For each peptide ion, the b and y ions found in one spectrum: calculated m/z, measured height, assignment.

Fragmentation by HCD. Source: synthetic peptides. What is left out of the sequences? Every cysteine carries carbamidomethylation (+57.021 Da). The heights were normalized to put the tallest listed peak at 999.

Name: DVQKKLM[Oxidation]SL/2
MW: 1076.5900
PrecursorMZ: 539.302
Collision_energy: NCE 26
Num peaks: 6
215.103 666 b2
432.255 999 y7++
481.789 999 y8++
607.348 333 y5
735.443 666 y6
863.502 333 y7

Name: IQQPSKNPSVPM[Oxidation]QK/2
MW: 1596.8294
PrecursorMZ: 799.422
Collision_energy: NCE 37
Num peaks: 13
242.150 699 b2
275.171 130 y2
370.208 200 b3
422.207 90 y3
519.260 999 y4
614.821 50 y11++
618.328 50 y5
682.388 90 b6
796.431 90 b7
802.413 310 y7
916.456 60 y8
1079.584 50 b10
1228.635 140 y11

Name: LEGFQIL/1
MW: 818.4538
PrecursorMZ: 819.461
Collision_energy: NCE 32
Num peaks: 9
132.102 258 y1
243.134 677 b2
245.186 64 y2
300.155 999 b3
373.245 113 y3
447.224 403 b4
575.282 774 b5
577.334 48 y5
688.366 290 b6

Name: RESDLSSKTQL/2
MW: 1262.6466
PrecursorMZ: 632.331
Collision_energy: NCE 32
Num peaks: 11
260.160 192 y2
361.208 154 y3
488.210 384 b4
489.303 38 y4
502.754 384 b9++
566.783 461 b10++
601.294 269 b5
688.326 423 b6
775.358 461 b7
903.453 999 b8
1004.501 269 b9

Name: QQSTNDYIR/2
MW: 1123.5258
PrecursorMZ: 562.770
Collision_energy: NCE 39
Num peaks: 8
175.119 769 y1
288.203 260 y2
451.266 899 y3
566.293 340 y4
680.336 480 y5
781.384 380 y6
868.416 999 y7
996.474 70 y8